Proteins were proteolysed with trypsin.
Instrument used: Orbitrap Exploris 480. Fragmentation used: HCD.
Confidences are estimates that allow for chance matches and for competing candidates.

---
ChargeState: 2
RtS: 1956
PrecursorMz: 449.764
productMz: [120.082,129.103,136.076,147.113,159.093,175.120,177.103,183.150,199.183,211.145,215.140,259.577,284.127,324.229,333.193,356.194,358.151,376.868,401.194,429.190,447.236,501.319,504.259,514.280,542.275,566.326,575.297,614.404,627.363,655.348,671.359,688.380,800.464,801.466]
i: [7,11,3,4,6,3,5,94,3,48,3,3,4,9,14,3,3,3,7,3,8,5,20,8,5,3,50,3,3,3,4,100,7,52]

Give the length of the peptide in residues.
8 residues long.

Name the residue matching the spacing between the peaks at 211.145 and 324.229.
The gap equals 113.084 and corresponds to leucine or isoleucine (L/I), which has a residue mass of 113.084.

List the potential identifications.
PLLAGNWK
Confidence in the match: 0.99

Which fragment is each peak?
129.103 = y1-H2O; 147.113 = y1; 159.093 = immonium W; 183.150 = a2; 211.145 = b2; 324.229 = b3; 333.193 = y2; 356.194 = internal LAGN; 358.151 = internal GNW; 429.190 = internal AGNW; 447.236 = y3; 504.259 = y4; 575.297 = y5; 671.359 = y6-NH3; 688.380 = y6; 801.466 = y7

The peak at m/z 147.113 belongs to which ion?
The signal at m/z 147.113 is annotated y1: the last residue (K), charge 1+.

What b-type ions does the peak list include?
b2 and b3.

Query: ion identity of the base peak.
m/z 688.380 is labelled y6, which refers to the last 6 residues (LAGNWK), charge 1+.

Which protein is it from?
Triosephosphate isomerase (tpiA, A0A1M6C4Q7, Desulfofundulus thermosubterraneus), residues 4 to 11.